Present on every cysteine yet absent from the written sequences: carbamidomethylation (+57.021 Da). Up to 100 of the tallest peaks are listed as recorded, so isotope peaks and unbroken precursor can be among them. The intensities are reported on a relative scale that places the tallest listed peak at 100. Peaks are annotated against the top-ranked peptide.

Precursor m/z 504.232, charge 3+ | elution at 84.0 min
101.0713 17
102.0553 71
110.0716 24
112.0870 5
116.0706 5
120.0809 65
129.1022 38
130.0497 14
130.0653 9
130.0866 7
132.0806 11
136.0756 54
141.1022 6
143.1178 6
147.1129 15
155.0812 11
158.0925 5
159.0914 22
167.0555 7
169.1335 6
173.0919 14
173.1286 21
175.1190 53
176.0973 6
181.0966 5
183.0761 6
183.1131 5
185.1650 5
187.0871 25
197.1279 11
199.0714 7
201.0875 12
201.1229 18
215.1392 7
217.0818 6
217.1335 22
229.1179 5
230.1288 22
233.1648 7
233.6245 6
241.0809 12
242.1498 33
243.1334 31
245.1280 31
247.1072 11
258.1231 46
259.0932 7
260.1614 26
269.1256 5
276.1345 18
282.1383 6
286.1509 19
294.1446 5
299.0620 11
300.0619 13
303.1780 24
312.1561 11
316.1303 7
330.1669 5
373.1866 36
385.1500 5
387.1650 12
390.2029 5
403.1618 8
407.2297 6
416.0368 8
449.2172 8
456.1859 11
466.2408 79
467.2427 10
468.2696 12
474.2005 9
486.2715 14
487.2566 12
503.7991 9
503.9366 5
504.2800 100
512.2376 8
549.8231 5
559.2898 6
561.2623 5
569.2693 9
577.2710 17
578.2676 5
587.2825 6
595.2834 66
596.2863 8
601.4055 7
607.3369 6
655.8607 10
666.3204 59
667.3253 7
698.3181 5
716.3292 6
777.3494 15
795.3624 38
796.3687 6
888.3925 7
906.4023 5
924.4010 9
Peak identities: 175.1190 y1 +R | 303.1780 y2 +Q | 466.2408 y3 +Y | 233.6245 y3 2+ | 595.2834 y4 +E | 666.3204 y5 +A | 795.3624 y6 +E | 924.4010 y7 +E | 258.1231 b2 +AW | 387.1650 b3 +E | 474.2005 b4 +S | 587.2825 b5 +L | 716.3292 b6 +E | 158.0925 y1-NH3 | 286.1509 y2-NH3 | 449.2172 y3-NH3 | 577.2710 y4-H2O | 777.3494 y6-H2O | 906.4023 y7-H2O | 456.1859 b4-H2O | 569.2693 b5-H2O | 698.3181 b6-H2O | 230.1288 a2 | 559.2898 a5 | 312.1561 int(ESL-H2O) | 330.1669 int(ESL) | 385.1500 int(WES-H2O) | 403.1618 int(WES) | 101.0713 imm Q | 102.0553 imm E | 112.0870 imm R-NH3 | 136.0756 imm Y | 159.0914 imm W | 467.2427 y3 isotope | 596.2863 y4 isotope | 667.3253 y5 isotope | 796.3687 y6 isotope
First choice: AWESLEEAEYQR
ID confidence: almost certain
Elemental formula: C66H95N17O24 | Share of listed intensity explained: 46% | Bond coverage: 10 of 11 | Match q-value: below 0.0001 | Taxon: Mus musculus | Order taken from the database: A1-W2

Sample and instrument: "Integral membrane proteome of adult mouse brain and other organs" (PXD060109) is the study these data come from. The sample material stems from Mus musculus. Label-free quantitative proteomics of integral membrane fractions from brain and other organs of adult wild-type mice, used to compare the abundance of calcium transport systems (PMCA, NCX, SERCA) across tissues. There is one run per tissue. Proteins were digested with trypsin.